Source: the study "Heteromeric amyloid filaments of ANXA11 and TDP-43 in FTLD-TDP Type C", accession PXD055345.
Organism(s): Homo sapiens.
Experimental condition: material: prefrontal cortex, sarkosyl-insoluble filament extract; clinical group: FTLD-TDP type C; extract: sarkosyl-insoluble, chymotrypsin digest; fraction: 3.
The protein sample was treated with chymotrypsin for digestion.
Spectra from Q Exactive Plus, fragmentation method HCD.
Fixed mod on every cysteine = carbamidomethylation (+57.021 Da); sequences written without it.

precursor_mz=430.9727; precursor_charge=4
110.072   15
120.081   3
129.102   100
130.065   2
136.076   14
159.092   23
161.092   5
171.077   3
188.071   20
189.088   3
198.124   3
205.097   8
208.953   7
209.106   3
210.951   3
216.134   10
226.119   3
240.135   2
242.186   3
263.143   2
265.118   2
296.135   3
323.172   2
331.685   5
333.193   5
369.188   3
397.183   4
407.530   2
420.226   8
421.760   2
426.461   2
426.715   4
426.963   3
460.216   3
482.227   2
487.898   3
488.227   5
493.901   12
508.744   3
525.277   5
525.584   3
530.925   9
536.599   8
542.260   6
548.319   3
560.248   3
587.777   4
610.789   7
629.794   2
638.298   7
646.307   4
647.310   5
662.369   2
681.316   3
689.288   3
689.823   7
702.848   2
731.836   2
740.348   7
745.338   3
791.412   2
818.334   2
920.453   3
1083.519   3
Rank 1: IKTSAHYEENKSKW
Match probability: 99%
Modified residues: none | Formula: C77H117N21O24 | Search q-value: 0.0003 | Protein match: Cytoplasmic FMR1-interacting protein 2 (CYFIP2, Q96F07) | Protein positions: 319-332 | Species: Homo sapiens | Order not shown by the fragments: none
Fragment ions: 110.072 [imm. H] | 136.076 [imm. Y] | 159.092 [imm. W] | 205.097 [y(1)] | 242.186 [b(2)] | 296.135 [internal-SAH] | 323.172 [y(5)-NH3++] | 331.685 [y(5)++] | 333.193 [y(2)] | 397.183 [internal-TSAH] | 407.530 [y(9)+++] | 420.226 [y(3)] | 426.715 [prec-NH3++++] | 426.963 [prec-NH3++++ isotope] | 460.216 [y(11)+++] | 493.901 [y(12)+++] | 536.599 [y(13)+++] | 542.260 [y(8)++] | 548.319 [y(4)] | 610.789 [y(9)++] | 646.307 [y(10)++] | 662.369 [y(5)] | 681.316 [y(11)-NH3++] | 689.823 [y(11)++] | 731.836 [y(12)-NH3++] | 740.348 [y(12)++] | 791.412 [y(6)] | 920.453 [y(7)] | 1083.519 [y(8)]